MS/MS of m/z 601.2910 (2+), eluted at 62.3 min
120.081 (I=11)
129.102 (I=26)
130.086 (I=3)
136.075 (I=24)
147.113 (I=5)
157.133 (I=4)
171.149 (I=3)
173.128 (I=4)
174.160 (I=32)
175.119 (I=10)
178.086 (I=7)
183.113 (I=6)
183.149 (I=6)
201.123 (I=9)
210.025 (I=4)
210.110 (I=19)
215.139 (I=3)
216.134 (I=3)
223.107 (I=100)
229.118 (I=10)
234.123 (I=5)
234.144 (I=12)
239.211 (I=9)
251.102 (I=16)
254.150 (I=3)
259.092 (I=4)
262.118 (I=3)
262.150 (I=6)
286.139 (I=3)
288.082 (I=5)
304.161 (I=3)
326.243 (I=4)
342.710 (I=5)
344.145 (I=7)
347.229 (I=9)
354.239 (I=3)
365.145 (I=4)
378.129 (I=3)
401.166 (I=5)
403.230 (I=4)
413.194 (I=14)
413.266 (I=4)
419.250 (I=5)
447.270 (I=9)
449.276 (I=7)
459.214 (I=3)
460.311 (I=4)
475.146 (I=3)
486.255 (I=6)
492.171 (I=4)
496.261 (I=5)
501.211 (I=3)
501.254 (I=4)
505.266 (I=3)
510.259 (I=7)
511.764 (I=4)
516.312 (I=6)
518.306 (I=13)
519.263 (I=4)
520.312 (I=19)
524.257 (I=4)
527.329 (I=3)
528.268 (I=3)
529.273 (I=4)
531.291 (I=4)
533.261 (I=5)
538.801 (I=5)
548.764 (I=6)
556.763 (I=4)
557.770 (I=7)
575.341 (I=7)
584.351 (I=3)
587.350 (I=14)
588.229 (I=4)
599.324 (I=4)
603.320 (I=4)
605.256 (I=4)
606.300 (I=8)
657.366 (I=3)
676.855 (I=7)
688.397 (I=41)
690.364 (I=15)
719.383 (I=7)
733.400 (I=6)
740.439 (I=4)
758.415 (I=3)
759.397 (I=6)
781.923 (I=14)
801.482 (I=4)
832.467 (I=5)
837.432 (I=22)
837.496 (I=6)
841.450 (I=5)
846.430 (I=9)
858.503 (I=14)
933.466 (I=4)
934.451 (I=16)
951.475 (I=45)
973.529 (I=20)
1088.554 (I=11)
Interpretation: SYNFDDLLSK (99%)
Mods: none; Precursor error: +1.0 ppm; Explained intensity: 40%; Cleavages seen: 9 of 9; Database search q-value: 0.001; Protein: Hsp70 family chaperone (LHS1, A0A1D8PGU0); Observed mass: 1200.567 Da; Order not fixed by the main ion series: none
Fragment assignments: F immonium at 120.081 | y1-H2O at 129.102 | y1-NH3 at 130.086 | Y immonium at 136.075 | y1 at 147.113 | y2-H2O at 216.134 | a2 at 223.107 | y2 at 234.144 | b2 at 251.102 | internal DDL at 344.145 | y3 at 347.229 | b3 at 365.145 | internal FDD at 378.129 | y4 at 460.311 | internal NFDD at 492.171 | y9-H2O++ at 548.764 | y9++ at 557.770 | y5 at 575.341 | y6 at 690.364 | y7 at 837.432 | y8-H2O at 933.466 | y8-NH3 at 934.451 | y8 at 951.475
Likely interfering peptide: AFFPGVGPALAR, 2+, precursor 601.84. Ions: y1 at 175.119 | y5 at 527.329 | y6 at 584.351 | y8 at 740.439 | y9 at 837.496

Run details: Sample organism: Candida albicans. Conditions of this sample: strain: SC5314; material: biofilm-derived extracellular vesicles; medium: RPMI 1640 with HEPES; time: 48 h biofilm growth. Proteolysis: trypsin. Data acquired on Q Exactive HF.